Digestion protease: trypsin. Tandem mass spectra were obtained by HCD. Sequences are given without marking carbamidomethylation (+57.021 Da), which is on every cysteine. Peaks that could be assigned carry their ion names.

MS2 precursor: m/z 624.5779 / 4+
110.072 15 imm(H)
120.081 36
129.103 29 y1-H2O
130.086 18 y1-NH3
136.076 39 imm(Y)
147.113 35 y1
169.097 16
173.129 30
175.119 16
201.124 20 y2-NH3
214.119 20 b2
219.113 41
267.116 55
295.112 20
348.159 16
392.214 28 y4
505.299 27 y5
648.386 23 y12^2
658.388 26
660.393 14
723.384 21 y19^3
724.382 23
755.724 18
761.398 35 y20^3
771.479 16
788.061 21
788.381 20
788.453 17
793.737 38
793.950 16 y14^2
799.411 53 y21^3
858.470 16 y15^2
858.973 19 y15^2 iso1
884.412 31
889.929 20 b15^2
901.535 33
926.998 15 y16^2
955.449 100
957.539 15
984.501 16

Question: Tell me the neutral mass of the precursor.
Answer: Subtract 1.00728 from the m/z and multiply the result by 4: 2494.282 Da.

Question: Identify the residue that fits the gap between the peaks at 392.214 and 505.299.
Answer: The spacing comes out at 113.085. That corresponds to leucine or isoleucine (L/I), residue mass 113.084.

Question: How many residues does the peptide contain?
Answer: It has 22 residues.

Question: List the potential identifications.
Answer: {"VNNSLDHEYQPRPVEVIISSAK": "almost certain"}

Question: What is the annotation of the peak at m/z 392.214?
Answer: That's y4 at m/z 392.214, in other words the last 4 residues (SSAK), charge 1+.

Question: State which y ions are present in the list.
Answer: y1, y4, y5, y12, y14, y15, y16, y19, y20 and y21.

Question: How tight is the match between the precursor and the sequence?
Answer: The calculated m/z equals 624.5777; accordingly, the error equals +0.4 ppm.

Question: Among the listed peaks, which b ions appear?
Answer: b2 and b15.